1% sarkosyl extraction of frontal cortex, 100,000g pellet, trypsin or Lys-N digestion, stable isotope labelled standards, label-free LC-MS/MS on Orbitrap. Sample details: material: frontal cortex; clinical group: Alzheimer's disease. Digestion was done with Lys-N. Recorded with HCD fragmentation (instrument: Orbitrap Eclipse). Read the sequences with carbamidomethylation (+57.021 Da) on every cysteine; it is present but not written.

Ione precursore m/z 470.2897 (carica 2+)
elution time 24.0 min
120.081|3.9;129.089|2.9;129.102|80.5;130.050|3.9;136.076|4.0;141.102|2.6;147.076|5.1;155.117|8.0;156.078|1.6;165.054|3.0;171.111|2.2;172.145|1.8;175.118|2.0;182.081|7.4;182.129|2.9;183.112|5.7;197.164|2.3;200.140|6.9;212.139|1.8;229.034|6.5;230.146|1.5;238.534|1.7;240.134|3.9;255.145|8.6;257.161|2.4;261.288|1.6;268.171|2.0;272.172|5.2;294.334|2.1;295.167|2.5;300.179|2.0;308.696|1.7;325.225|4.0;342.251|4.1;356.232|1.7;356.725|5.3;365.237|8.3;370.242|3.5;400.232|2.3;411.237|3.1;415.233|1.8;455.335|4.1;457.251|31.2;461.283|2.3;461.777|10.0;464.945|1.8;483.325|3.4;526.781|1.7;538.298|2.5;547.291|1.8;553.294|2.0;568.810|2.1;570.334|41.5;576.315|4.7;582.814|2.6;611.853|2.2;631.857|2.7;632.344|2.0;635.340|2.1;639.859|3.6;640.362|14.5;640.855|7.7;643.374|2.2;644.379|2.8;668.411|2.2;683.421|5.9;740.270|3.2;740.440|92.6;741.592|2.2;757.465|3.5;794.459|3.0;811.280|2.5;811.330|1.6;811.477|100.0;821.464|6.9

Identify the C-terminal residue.
Arginine (R)

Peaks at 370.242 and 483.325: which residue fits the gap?
Between the peaks lies a gap of 113.083, matching leucine or isoleucine (L/I), for which the residue mass is 113.084.

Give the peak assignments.
m/z 175.118: y1 +R
m/z 272.172: y2 +P
m/z 400.232: y3 +Q
m/z 457.251: y4 +G
m/z 570.334: y5 +L
m/z 683.421: y6 +L
m/z 740.440: y7 +G
m/z 811.477: y8 +A
m/z 200.140: b2 +KA
m/z 257.161: b3 +G
m/z 370.242: b4 +L
m/z 483.325: b5 +L
m/z 668.411: b7 +GQ
m/z 255.145: y2-NH3
m/z 794.459: y8-NH3
m/z 182.129: b2-H2O
m/z 183.112: b2-NH3
m/z 240.134: b3-NH3
m/z 172.145: a2
m/z 342.251: a4
m/z 455.335: a5
m/z 461.283: precursor-H2O 2+
m/z 461.777: precursor-NH3 2+
m/z 171.111: internal GL

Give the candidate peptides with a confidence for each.
KAGLLGQPR
P(correct): 0.99

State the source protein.
Mitochondrial import inner membrane translocase subunit Tim9 (TIMM9, Q9Y5J7), residues 81 to 89.